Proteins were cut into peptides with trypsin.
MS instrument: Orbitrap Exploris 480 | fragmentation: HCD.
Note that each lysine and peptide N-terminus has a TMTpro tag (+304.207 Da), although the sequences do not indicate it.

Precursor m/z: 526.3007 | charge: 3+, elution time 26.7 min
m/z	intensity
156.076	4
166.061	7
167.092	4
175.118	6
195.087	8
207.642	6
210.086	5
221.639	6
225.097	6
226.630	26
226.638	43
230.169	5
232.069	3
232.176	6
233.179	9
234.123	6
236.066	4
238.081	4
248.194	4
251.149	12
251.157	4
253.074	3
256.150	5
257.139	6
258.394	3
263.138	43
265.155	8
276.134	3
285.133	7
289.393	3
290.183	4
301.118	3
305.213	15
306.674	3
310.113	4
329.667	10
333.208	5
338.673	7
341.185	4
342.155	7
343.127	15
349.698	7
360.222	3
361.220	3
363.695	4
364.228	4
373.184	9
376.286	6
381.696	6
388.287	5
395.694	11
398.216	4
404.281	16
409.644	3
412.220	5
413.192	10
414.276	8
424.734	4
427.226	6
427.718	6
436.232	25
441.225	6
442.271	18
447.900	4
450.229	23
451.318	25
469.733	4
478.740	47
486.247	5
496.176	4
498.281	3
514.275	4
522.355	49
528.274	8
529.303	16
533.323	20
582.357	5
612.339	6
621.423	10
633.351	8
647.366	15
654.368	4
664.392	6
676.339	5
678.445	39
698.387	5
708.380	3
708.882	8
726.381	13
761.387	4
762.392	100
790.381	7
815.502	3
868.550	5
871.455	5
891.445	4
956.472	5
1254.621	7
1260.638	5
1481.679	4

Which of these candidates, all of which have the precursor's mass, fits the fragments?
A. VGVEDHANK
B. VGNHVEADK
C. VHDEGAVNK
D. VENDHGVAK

(D)
Looking at matched b and y ions, we get 2 for A, 2 for B, 2 for C and 13 for D.

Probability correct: 0.99
Fragment ions: 451.318 (y1); 522.355 (y2); 621.423 (y3); 678.445 (y4); 815.502 (y5); 404.281 (b1); 533.323 (b2); 647.366 (b3); 762.392 (b4); 450.229 (b5²⁺); 956.472 (b6); 478.740 (b6²⁺); 528.274 (b7²⁺); 514.275 (y7-NH3²⁺); 441.225 (b5-H2O²⁺); 469.733 (b6-H2O²⁺); 376.286 (a1); 310.113 (int. DHG); 496.176 (int. ENDH); 305.213 (tag ion)